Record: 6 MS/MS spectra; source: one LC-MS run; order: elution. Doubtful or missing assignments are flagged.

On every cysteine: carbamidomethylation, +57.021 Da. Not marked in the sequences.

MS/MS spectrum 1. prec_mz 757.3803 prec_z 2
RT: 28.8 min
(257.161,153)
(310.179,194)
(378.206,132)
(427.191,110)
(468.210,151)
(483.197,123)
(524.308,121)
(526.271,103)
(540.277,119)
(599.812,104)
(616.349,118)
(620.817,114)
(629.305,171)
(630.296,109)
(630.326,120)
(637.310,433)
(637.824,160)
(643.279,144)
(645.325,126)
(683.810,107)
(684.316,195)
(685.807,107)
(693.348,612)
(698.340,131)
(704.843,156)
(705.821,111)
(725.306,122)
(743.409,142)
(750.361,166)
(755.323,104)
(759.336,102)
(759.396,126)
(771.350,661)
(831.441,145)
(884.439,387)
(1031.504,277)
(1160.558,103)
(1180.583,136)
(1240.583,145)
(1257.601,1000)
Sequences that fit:
#1 GAKPEFISGYESTK: 99%
Backbone bonds with an ion: 7 of 13
Fragment ions: 684.316 y6, 771.350 y7, 884.439 y8, 1031.504 y9, 1160.558 y10, 1257.601 y11, 629.305 y11 2+, 693.348 y12 2+, 257.161 b3, 630.326 b6, 743.409 b7, 1240.583 y11-NH3

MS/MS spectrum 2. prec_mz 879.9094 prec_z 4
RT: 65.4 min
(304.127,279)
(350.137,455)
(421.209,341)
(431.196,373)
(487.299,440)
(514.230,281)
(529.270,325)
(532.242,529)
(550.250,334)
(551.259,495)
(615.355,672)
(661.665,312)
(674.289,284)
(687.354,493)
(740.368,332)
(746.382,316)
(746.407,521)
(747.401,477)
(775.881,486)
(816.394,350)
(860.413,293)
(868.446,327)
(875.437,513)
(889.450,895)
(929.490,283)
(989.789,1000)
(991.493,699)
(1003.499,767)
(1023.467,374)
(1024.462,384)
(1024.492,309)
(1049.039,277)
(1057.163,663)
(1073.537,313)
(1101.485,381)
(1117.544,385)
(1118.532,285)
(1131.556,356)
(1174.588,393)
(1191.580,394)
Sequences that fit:
#1 EGYVTPIKDQGQCGSCWAFSATGSLEGQHFAK: 90%
Backbone bonds with an ion: 12 of 31
Fragment ions: 687.354 y6, 816.394 y7, 929.490 y8, 1073.537 y10, 1174.588 y11, 740.368 y14 2+, 775.881 y15 2+, 989.789 y27 3+, 1023.467 y28 3+, 350.137 b3, 550.250 b5, 1003.499 b9, 1131.556 b10, 860.413 y16-NH3 2+, 431.196 b4-H2O, 532.242 b5-H2O, 421.209 internal GYVT

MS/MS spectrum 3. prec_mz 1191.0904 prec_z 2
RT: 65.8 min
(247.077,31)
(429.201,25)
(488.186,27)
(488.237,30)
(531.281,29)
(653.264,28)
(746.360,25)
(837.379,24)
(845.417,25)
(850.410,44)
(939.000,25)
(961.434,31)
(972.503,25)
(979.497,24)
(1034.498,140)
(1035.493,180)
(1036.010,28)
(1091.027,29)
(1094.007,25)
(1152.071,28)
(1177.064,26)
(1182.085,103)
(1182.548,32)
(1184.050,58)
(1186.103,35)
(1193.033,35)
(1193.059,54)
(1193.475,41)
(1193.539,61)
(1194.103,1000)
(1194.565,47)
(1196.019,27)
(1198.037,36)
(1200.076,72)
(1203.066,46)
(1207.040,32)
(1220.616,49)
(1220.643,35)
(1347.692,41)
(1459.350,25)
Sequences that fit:
#1 SILPSDDHLQIQPSGDFEQVR: 60%
Fragment ions: 531.281 y4, 850.410 y7, 1034.498 y9, 1091.027 y19 2+, 1347.692 b12, 1182.085 prec-H2O 2+, 1035.493 y9 isotope

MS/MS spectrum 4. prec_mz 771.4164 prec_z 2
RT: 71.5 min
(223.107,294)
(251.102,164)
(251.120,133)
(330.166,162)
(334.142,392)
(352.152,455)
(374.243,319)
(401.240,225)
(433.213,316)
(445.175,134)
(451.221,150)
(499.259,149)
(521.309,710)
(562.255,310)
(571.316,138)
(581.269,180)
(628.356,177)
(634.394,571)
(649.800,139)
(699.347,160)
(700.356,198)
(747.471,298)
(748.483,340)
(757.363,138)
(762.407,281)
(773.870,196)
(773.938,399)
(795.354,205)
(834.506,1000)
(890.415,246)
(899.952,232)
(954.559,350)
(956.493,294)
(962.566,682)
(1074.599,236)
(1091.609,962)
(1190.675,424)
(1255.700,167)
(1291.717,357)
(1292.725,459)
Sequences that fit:
#1 SYTVEQSLLFLNK: 99%
Backbone bonds with an ion: 9 of 12
Fragment ions: 374.243 y3, 521.309 y4, 634.394 y5, 747.471 y6, 834.506 y7, 962.566 y8, 1091.609 y9, 1190.675 y10, 1291.717 y11, 251.102 b2, 352.152 b3, 451.221 b4, 795.354 b7, 1074.599 y9-NH3, 334.142 b3-H2O, 433.213 b4-H2O, 562.255 b5-H2O, 890.415 b8-H2O, 223.107 a2, 762.407 prec-H2O 2+, 330.166 internal TVE, 1292.725 y11 isotope

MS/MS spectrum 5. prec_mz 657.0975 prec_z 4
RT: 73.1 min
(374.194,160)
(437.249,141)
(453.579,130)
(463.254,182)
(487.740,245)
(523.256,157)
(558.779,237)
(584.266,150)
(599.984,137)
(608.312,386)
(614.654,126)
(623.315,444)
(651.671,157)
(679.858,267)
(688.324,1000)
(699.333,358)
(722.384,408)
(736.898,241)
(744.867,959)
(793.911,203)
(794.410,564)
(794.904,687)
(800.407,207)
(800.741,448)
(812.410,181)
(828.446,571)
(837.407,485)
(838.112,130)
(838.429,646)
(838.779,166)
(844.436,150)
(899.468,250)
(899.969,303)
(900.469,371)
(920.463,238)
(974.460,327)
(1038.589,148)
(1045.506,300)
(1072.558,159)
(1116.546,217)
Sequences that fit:
#1 LLEQSKEPLVLCVAAHDVGEYVR: 99%
Backbone bonds with an ion: 15 of 22
Fragment ions: 437.249 y3, 623.315 y5, 722.384 y6, 837.407 y7, 974.460 y8, 487.740 y8 2+, 1045.506 y9, 523.256 y9 2+, 1116.546 y10, 558.779 y10 2+, 608.312 y11 2+, 688.324 y12 2+, 744.867 y13 2+, 794.410 y14 2+, 899.468 y16 2+, 599.984 y16 3+, 800.407 y21 3+, 838.112 y22 3+, 828.446 b7, 463.254 b8 2+, 1038.589 b9, 800.741 y21 3+ isotope, 899.969 y16 2+ isotope, 900.469 y16 2+ 2nd isotope

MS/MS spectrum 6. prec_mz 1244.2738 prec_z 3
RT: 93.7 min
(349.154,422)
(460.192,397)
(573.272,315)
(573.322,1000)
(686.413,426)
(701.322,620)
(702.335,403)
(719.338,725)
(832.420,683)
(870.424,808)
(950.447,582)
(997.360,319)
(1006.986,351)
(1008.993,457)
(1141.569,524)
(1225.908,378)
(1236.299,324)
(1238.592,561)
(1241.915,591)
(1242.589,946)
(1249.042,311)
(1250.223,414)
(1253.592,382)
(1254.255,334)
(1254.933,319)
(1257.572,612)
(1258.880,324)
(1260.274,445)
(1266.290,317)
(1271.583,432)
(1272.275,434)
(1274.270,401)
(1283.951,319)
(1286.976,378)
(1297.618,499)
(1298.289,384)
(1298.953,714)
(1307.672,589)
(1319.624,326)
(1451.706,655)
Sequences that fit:
#1 EYGQLQINTGSVEWLLCPHSECQLAMLPSEIK: 60%
Fragment ions: 573.322 y5, 686.413 y6, 870.424 y15 2+, 950.447 y16 2+, 1006.986 y17 2+, 719.338 b6, 832.420 b7, 460.192 b4-H2O, 573.272 b5-H2O, 701.322 b6-H2O, 1238.592 prec-NH3 3+, 349.154 internal YGQ

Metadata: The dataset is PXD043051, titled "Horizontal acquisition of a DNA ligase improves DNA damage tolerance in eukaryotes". Sample origin: Adineta vaga. The sample: material: whole animal soluble protein extract. The sample was digested using trypsin. Measured on timsTOF Pro.